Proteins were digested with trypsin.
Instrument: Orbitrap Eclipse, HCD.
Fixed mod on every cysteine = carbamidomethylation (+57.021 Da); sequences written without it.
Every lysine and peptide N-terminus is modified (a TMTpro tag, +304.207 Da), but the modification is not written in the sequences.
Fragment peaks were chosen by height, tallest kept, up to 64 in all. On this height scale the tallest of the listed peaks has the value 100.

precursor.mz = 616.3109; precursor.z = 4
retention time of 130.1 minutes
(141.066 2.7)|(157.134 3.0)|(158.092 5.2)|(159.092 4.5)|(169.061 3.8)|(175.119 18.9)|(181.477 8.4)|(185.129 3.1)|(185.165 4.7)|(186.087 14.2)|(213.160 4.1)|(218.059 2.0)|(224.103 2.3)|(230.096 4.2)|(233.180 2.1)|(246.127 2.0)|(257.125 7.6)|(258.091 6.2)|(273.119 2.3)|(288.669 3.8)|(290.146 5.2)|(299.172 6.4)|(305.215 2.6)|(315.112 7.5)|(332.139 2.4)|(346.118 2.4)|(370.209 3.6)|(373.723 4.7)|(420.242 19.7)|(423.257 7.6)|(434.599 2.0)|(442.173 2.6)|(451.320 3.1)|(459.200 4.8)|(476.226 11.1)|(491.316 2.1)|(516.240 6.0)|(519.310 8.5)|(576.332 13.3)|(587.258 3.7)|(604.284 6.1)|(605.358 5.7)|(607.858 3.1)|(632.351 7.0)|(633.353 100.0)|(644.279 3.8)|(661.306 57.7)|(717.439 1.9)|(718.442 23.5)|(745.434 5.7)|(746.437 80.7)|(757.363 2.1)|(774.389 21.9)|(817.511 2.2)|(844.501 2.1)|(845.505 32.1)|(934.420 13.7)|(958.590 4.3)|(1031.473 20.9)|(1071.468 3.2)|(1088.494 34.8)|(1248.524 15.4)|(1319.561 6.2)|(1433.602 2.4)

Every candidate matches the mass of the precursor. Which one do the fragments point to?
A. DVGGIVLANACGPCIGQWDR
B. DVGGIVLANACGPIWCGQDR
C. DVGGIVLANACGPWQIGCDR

(A)
The number of matched b and y ions is 20 for A, 16 for B and 16 for C.

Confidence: 0.99
Matched peaks:
ion	m/z
y1	175.119
y2	290.146
y3	476.226
y4	604.284
y5	661.306
y6	774.389
y7	934.420
y8	1031.473
y8 2+	516.240
y9	1088.494
y10	1248.524
y11	1319.561
y12	1433.602
b1	420.242
b2	519.310
b3	576.332
b4	633.353
b5	746.437
b6	845.505
b7	958.590
y1-NH3	158.092
y2-NH3	273.119
y3-NH3	459.200
y4-NH3	587.258
y5-NH3	644.279
y6-NH3	757.363
y9-NH3	1071.468
a2	491.316
a4	605.358
a5	718.442
a6	817.511
int. LA-CO	157.134
int. LA	185.129
int. IV-CO	185.165
int. AN	186.087
int. IV	213.160
int. CG	218.059
int. PC-CO	230.096
int. ANA	257.125
int. PC	258.091
int. LAN	299.172
int. CGP	315.112
int. NAC	346.118
int. LANA	370.209
imm(W)	159.092
tag ion	305.215